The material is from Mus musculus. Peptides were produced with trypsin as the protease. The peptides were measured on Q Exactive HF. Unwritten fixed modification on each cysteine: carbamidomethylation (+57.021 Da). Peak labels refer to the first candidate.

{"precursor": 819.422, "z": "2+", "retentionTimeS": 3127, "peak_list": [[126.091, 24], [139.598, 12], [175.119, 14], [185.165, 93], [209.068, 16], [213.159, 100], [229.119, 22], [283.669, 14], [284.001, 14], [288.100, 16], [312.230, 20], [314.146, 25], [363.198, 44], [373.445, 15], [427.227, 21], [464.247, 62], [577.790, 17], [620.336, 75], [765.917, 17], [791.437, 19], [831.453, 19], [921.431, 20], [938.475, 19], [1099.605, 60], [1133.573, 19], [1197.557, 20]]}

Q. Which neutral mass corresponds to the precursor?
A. Taking the proton mass 1.00728 off the m/z and then multiplying by 2 gives 1636.829 Da.

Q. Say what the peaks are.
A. {"y1 +R": 175.119, "y3 +ST": 363.198, "y4 +T": 464.247, "y6 +GV": 620.336, "y7 +K[Carbamyl]": 791.437, "y8 +M[Oxidation]": 938.475, "b2 +LV": 213.159, "b3 +V": 312.230, "y10-CH4SO": 1133.573, "a2": 185.165, "internal VE": 229.119}

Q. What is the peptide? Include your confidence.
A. LVVECVM[Oxidation]K[Carbamyl]GVTSTR (confidence 90%)

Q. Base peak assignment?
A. m/z 213.159 is b2: the first 2 residues (LV), charge 1+.

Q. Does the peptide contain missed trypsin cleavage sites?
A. It has none.

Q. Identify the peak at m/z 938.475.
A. m/z: 938.475 | Ion: y8 | Description: the last 8 residues (MKGVTSTR), charge 1+